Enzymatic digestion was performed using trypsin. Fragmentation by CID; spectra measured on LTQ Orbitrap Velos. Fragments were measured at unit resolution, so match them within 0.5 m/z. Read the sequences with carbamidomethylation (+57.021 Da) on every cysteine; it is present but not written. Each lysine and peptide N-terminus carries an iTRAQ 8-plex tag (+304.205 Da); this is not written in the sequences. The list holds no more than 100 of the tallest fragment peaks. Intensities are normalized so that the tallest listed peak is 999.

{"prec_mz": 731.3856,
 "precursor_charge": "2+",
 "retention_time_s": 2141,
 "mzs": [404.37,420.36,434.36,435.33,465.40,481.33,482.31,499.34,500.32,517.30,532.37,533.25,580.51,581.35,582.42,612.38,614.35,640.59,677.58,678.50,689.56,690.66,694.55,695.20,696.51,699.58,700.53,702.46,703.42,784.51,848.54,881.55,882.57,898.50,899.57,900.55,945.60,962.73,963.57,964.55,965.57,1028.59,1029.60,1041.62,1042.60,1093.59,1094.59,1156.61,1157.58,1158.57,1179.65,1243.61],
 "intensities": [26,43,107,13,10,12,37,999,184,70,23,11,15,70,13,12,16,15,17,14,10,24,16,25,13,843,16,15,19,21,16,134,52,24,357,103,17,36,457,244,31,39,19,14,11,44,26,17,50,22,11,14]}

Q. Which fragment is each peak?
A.
499.34	y4+
784.51	y7+ +GLD
881.55	y8+ +P
1028.59	y9+ +M[Oxidation]
434.36	b1+ +E
581.35	b2+ +M[Oxidation]
848.54	b5+ +PGL
963.57	b6+ +D
482.31	y4-NH3+
1157.58	b8-NH3+
435.33	b1+ M+1
500.32	y4+ M+1
582.42	b2+ M+1
882.57	y8+ M+1
964.55	b6+ M+1
1029.60	y9+ M+1
1158.57	b8-NH3+ M+1

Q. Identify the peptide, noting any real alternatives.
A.
1. EM[Oxidation]PGLDPNLR, 0.99

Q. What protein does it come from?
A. S1 RNA-binding domain-containing protein 1 (Srbd1, D4A9B0, Rattus norvegicus), residues 640 to 649.

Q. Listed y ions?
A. y4, y7, y8 and y9.

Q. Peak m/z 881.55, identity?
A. The annotation at m/z 881.55 is y8+, which stands for the last 8 residues (PGLDPNLR), charge 1+.

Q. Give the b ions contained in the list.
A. b1, b2, b5 and b6.